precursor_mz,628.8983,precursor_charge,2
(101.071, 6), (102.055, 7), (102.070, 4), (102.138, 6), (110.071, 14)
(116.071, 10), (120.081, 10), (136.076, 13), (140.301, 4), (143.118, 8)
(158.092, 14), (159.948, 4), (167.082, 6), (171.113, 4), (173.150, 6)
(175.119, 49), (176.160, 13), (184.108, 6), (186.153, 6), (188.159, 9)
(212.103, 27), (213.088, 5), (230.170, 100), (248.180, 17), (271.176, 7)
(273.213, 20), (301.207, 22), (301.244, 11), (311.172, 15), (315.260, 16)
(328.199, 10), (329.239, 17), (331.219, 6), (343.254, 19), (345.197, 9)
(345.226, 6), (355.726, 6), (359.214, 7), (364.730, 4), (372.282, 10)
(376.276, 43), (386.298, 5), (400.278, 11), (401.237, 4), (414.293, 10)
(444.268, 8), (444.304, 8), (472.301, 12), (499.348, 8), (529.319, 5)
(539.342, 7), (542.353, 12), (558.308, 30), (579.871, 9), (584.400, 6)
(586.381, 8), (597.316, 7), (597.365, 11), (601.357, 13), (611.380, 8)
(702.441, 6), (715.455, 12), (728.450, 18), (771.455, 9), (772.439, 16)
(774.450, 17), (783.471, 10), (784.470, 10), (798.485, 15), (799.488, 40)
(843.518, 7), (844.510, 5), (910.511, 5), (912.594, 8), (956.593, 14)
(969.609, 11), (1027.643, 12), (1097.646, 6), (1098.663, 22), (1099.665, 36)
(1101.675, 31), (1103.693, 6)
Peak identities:
- 230.170: cleaved tag
- 175.119: y1
- 799.488: b6
- 301.207: b1
- 273.213: a1
- 728.450: b5
- 158.092: y1-NH3
- 956.593: y9
- 715.455: y7
- 542.353: b3
- 969.609: b8
- 414.293: b2
- 328.199: y3-NH3
- 611.380: b4-H2O
- 271.176: y2-NH3
- 843.518: y8
- 101.071: Imm-Q
- 345.226: y3
- 386.298: a2
Sequence: [TMT6plex]-ALQSVALGLR [secure, 99%]
PTMs: a TMT 6/10/11-plex tag on the N-terminus; Matched intensity: 35%; Organism: Rattus norvegicus; Observed mass: 1255.782 Da

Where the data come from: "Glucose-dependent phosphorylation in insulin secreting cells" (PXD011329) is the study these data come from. Sample organism: Rattus norvegicus. Experimental condition: strain: INS-1E; material: cell lysate; medium: Krebs-Ringer bicarbonate HEPES buffer; multiplexed conditions: high glucose 16.7 mM and low glucose 2.5 mM at 5, 30 and 60 min. Digestion: trypsin. Data were collected on LTQ Orbitrap Elite.